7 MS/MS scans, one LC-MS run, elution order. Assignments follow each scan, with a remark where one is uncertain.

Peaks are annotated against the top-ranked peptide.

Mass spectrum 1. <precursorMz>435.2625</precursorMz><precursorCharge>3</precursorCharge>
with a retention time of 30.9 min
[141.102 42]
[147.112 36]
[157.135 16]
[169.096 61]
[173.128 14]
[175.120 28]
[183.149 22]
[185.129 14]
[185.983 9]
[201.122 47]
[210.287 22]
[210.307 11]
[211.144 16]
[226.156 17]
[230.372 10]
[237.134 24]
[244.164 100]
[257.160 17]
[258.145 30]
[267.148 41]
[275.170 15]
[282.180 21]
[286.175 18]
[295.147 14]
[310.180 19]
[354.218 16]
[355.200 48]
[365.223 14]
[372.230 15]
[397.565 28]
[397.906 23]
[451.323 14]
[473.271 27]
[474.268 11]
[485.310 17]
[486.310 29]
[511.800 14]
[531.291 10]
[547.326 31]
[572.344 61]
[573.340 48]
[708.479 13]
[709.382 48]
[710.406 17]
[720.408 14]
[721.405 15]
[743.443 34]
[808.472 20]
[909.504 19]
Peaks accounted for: {"y1": 147.112, "y2": 244.164, "y3": 372.230, "y4": 473.271, "y5": 572.344, "y6²⁺": 355.200, "y7": 808.472, "y8": 909.504, "y9²⁺": 511.800, "y10²⁺": 547.326, "y11³⁺": 397.565, "b2": 211.144, "b3": 282.180, "y2-H2O": 226.156, "a2": 183.149, "int ALT": 286.175}
ID: LPALTVHVTQPK (almost certain)
Calculated mass: 1302.7660 Da
Explained intensity: 39%
Bonds covered: 11 of 11
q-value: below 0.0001
Source protein: Prosaposin (PSAP, P07602)
Residues: 393-404
Species: Homo sapiens

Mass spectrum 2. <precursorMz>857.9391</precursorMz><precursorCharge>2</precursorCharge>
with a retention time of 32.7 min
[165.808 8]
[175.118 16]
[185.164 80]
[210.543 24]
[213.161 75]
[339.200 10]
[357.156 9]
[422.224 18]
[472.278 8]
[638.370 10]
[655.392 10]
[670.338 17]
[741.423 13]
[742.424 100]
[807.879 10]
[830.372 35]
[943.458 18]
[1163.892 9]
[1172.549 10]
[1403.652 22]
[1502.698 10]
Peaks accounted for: {"y4": 422.224, "y6": 670.338, "y7": 830.372, "y8": 943.458, "y10": 1172.549, "y13": 1403.652, "y14": 1502.698, "b2": 213.161, "a2": 185.164}
ID: VIVGSSTQLC(+57.02)TFSSTK (highly likely)
Calculated mass: 1713.8607 Da
Explained intensity: 56%
Bonds covered: 7 of 15
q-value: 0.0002
Source protein: Solute carrier family 25 member 35 (SLC25A35, Q3KQZ1)
Residues: 176-191
Species: Homo sapiens

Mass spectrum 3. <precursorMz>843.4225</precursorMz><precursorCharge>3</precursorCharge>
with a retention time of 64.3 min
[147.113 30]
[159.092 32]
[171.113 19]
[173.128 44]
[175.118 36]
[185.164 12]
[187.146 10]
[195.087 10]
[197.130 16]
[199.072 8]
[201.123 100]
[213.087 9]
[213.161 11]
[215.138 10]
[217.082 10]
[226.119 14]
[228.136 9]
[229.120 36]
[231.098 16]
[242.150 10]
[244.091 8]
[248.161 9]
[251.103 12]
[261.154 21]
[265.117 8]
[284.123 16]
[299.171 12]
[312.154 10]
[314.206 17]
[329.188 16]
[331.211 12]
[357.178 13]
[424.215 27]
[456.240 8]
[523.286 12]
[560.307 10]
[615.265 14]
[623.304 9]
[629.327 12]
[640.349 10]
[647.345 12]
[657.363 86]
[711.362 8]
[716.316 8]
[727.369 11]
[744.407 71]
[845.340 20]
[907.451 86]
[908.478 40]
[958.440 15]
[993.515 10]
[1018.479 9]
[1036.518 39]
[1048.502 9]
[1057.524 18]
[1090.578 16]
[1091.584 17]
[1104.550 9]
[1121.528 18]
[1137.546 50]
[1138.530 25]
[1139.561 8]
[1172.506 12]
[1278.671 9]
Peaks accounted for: {"y1": 175.118, "y3": 331.211, "y5": 560.307, "y6": 657.363, "y6²⁺": 329.188, "y7": 744.407, "y8": 907.451, "y9": 1036.518, "y10": 1137.546, "b2": 201.123, "b3": 314.206, "y6-NH3": 640.349, "y7-NH3": 727.369, "y9-H2O": 1018.479, "b6-NH3": 629.327, "a2": 173.128, "int VL-CO": 185.164, "int LT-H2O": 197.130, "int ES-H2O": 199.072, "int TE-H2O": 213.087, "int VL": 213.161, "int LT": 215.138, "int ES": 217.082, "int TE": 231.098, "int YS": 251.103, "int LAN": 299.171}
ID: TVLANFLTESSDITEYSPTQGVR (highly likely)
Calculated mass: 2527.2442 Da
Explained intensity: 56%
Bonds covered: 10 of 22
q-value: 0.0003
Source protein: Intraflagellar transport protein 22 homolog (IFT22, Q9H7X7)
Residues: 17-39
Species: Homo sapiens

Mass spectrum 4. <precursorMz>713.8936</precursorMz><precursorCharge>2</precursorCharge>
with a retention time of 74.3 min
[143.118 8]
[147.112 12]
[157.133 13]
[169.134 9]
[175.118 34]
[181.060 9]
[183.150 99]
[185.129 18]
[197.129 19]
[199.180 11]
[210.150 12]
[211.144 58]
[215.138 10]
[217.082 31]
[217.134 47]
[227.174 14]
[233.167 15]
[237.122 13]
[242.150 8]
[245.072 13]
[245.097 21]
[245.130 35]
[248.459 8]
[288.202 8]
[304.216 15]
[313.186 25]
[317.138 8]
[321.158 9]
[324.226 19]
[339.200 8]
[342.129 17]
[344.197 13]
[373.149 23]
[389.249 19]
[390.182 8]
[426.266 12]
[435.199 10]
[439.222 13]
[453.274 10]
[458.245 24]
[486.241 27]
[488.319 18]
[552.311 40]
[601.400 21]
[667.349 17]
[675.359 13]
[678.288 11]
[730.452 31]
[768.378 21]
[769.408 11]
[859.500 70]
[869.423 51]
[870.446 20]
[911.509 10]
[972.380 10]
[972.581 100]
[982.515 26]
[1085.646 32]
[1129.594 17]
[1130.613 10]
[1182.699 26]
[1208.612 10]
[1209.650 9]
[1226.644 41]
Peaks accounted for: {"y1": 175.118, "y2": 288.202, "y3": 389.249, "y4": 488.319, "y5": 601.400, "y6": 730.452, "y7": 859.500, "y8": 972.581, "y9": 1085.646, "y10": 1182.699, "b2": 245.072, "b3": 342.129, "a2": 217.082, "int PLL": 324.226}
ID: DEPLLEELVTLR (almost certain)
Calculated mass: 1425.7715 Da
Explained intensity: 31%
Bonds covered: 10 of 11
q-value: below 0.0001
Source protein: Izumo sperm-egg fusion protein 2 (IZUMO2, Q6UXV1)
Residues: 103-114
Species: Homo sapiens
Likely interfering peptide: IAAGLPM(+15.99)AGIPFLTTDLTYR/3 at m/z 713.06, with b2 185.129, b4 313.186, b5 426.266, y4 552.311, y8 982.515, y10 1226.644

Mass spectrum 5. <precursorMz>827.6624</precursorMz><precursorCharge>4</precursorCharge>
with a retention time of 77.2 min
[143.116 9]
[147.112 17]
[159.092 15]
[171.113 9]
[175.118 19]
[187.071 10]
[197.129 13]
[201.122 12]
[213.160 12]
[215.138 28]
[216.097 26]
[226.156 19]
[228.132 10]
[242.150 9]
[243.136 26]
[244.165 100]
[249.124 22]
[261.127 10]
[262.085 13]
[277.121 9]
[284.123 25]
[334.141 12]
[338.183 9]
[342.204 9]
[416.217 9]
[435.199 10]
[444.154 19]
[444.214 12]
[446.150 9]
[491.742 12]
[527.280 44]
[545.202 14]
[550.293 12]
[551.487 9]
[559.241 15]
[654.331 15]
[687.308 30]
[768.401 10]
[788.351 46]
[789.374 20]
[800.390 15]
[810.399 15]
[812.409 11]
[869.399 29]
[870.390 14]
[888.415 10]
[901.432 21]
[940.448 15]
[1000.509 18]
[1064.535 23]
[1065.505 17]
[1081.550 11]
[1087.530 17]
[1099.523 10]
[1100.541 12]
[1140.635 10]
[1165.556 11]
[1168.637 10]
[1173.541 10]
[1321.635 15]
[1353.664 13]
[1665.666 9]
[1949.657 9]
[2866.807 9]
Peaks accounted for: {"y1": 147.112, "y2": 244.165, "y5": 527.280, "y6": 687.308, "y7": 788.351, "y8": 901.432, "y10": 1165.556, "b2": 215.138, "b4": 444.214, "b5": 559.241, "b7": 800.390, "b9": 1000.509, "y2-H2O": 226.156, "b2-H2O": 197.129, "b8-H2O": 869.399, "b8-NH3": 870.390, "b10-H2O": 1081.550, "int PAD": 284.123, "int VLE": 342.204, "int C(+57.02)PAD": 444.154, "int TDND": 446.150}
ID: ITDNDIQSLVLEIEGTNVSTTYITC(+57.02)PADPK (highly likely)
Calculated mass: 3306.6177 Da
Explained intensity: 48%
Bonds covered: 12 of 29
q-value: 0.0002
Source protein: Cilia- and flagella-associated protein 20 (CFAP20, Q9Y6A4)
Residues: 37-66
Species: Homo sapiens

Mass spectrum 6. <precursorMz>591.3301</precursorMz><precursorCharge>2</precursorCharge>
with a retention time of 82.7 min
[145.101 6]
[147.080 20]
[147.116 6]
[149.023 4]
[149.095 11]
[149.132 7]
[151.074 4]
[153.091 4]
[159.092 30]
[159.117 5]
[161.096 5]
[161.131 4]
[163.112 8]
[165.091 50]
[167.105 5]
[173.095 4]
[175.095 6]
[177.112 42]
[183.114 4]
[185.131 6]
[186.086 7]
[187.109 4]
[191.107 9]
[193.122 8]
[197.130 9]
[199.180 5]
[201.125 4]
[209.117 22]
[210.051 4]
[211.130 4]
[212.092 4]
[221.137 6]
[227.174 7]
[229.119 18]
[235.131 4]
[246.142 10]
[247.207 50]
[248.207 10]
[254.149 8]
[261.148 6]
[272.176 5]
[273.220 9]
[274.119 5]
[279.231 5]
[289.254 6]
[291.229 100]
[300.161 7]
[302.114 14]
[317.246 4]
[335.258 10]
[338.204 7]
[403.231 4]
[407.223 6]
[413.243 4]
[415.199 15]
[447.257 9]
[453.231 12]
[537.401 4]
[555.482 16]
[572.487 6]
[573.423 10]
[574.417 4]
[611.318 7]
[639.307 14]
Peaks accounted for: {"y2": 246.142, "b3": 338.204, "b4": 453.231, "b5": 639.307, "y2-NH3": 229.119, "y4-NH3": 413.243, "a2": 197.130, "a5": 611.318, "immonium W": 159.092}
ID: (-17.03)-QLLDWLLANL (highly likely)
Calculated mass: 1180.6492 Da
Explained intensity: 16%
Bonds covered: 4 of 9
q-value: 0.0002
Source protein: A-kinase anchor protein 4 (AKAP4, Q5JQC9)
Residues: 845-854
Species: Homo sapiens

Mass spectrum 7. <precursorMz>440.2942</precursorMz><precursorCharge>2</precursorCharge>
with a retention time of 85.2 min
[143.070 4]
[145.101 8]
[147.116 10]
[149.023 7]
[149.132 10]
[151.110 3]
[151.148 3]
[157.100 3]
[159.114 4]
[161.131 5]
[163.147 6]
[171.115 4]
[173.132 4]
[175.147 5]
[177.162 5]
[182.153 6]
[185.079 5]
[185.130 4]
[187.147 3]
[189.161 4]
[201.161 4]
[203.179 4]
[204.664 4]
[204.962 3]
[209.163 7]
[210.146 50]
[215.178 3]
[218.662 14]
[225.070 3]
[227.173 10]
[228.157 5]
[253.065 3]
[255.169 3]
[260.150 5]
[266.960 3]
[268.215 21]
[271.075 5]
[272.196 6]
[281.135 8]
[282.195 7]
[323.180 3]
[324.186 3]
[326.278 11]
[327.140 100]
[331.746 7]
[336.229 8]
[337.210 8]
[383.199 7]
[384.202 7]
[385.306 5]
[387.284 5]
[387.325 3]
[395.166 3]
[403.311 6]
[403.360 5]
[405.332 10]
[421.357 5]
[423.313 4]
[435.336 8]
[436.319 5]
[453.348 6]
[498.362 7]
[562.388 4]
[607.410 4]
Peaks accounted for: no ion series assigned
ID: no reliable match

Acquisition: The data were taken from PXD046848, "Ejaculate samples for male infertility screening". The sample was obtained from Homo sapiens. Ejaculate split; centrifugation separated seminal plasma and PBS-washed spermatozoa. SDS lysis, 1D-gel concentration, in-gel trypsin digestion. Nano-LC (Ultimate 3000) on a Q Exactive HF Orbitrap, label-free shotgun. Recorded for this sample: material: spermatozoa; clinical group: healthy normozoospermic fertile. The protein sample was treated with trypsin for digestion. Note that the instrument was Q Exactive HF.